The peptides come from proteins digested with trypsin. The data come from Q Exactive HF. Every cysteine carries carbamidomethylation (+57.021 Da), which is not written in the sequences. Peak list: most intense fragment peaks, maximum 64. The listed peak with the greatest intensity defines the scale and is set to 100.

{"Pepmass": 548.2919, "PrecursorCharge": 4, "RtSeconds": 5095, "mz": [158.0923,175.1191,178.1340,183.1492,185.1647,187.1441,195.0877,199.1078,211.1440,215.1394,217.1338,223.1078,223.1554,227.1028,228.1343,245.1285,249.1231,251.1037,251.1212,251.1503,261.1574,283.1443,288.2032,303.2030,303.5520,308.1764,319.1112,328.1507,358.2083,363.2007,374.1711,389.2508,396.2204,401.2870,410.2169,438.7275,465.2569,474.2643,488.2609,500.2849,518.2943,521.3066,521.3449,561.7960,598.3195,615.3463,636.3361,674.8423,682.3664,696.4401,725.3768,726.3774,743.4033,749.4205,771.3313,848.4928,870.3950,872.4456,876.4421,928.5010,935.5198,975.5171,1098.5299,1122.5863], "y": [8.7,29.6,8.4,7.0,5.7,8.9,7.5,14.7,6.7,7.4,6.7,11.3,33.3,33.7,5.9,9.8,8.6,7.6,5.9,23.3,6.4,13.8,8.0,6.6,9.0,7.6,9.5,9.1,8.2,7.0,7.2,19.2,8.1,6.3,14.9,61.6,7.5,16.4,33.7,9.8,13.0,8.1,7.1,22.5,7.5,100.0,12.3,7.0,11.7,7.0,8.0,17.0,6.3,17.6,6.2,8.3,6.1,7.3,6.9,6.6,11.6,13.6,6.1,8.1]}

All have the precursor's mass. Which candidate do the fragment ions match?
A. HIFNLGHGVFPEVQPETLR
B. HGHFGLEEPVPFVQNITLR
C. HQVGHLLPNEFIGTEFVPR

A, HIFNLGHGVFPEVQPETLR.

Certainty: 0.99
Labelled peaks: 175.1191 -> y1, 288.2032 -> y2, 389.2508 -> y3, 518.2943 -> y4, 615.3463 -> y5, 308.1764 -> y5++, 743.4033 -> y6, 598.3195 -> y16+++, 251.1503 -> b2, 682.3664 -> b6, 410.2169 -> b7++, 876.4421 -> b8, 438.7275 -> b8++, 975.5171 -> b9, 488.2609 -> b9++, 1122.5863 -> b10, 561.7960 -> b10++, 674.8423 -> b12++, 158.0923 -> y1-NH3, 500.2849 -> y4-H2O, 726.3774 -> y6-NH3, 363.2007 -> y6-H2O++, 223.1554 -> a2, 187.1441 -> internal-TL-CO, 195.0877 -> internal-GH, 199.1078 -> internal-PE-CO, 215.1394 -> internal-TL, 217.1338 -> internal-FP-CO, 227.1028 -> internal-PE, 228.1343 -> internal-NL, 245.1285 -> internal-FP, 261.1574 -> internal-IF, 328.1507 -> internal-PET, 374.1711 -> internal-FPE